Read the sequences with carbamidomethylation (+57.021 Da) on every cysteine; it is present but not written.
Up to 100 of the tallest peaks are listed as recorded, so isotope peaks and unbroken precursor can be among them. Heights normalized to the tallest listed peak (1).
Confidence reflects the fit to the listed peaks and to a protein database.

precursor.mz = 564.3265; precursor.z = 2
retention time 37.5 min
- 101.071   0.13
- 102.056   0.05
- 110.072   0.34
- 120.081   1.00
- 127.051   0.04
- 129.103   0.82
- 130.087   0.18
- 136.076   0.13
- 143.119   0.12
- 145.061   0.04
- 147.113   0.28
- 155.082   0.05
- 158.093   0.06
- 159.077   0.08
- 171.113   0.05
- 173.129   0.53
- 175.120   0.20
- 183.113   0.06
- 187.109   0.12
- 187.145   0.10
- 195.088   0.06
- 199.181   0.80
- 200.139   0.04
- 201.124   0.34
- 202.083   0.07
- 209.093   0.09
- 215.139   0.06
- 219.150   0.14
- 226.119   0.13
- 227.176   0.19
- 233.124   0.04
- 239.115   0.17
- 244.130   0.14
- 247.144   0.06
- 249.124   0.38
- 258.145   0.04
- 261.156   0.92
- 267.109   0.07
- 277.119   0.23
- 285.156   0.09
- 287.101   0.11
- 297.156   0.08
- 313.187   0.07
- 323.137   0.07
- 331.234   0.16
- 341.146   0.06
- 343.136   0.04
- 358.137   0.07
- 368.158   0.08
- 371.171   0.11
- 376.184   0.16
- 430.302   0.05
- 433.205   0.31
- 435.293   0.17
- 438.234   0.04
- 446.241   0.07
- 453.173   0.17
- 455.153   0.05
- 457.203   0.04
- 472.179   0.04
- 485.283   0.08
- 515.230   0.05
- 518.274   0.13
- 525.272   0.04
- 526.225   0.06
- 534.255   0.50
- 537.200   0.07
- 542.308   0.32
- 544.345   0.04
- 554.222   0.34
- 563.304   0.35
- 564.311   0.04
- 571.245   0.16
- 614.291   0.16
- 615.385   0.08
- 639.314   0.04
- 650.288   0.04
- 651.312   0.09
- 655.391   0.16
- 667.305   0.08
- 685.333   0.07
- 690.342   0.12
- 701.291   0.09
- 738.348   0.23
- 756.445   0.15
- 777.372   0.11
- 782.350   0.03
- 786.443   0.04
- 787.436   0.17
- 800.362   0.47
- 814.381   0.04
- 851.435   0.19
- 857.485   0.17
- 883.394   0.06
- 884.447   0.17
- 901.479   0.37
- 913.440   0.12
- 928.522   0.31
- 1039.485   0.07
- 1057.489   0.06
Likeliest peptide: LLNGDANVIAK
Confidence: almost certain, 99%
Also possible: n/a
Calculated monoisotopic mass: 1126.6346 Da
Precursor error: +3.4 ppm
Intensity explained: 23%
Backbone bonds with an ion: 7 of 10
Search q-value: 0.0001
Residues the ladder does not order: G4-D5, I9-A10
Identified fragments: [(129.103, "y_1-H2O"), (130.087, "y_1-NH3"), (147.113, "y_1"), (199.181, "a_2"), (200.139, "y_2-H2O"), (201.124, "y_2-NH3"), (227.176, "b_2"), (331.234, "y_3"), (430.302, "y_4"), (544.345, "y_5"), (615.385, "y_6"), (787.436, "y_8"), (884.447, "y_9-NH3"), (901.479, "y_9")]

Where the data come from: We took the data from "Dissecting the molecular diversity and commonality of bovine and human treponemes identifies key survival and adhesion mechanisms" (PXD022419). Sample details: organism: Treponema sp. T19; material: cell pellet. Protease: trypsin. The mass spectrometer used for acquisition was Q Exactive.